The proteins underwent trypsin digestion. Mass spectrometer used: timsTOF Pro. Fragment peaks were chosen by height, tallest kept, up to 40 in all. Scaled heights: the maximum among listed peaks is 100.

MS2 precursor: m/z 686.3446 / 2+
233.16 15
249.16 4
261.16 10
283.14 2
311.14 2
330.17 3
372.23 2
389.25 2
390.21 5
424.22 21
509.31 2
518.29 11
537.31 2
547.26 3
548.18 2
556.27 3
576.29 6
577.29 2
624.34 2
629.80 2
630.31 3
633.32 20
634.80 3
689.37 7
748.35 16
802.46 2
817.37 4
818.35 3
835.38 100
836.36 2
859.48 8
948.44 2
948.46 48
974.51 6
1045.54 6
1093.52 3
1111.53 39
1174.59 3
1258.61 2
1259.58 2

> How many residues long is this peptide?
Length: 11 residues.

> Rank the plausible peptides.
LFYLSDDETLR, 99%

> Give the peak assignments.
a2 = 233.16, b2 = 261.16, int. FY = 311.14, y3-NH3 = 372.23, y3 = 389.25, b3 = 424.22, y4 = 518.29, y9-H2O(2+) = 547.26, y9(2+) = 556.27, b5 = 624.34, y10(2+) = 629.80, y5 = 633.32, y6 = 748.35, y7-H2O = 817.37, y7-NH3 = 818.35, y7 = 835.38, y8 = 948.46, y9-H2O = 1093.52, y9 = 1111.53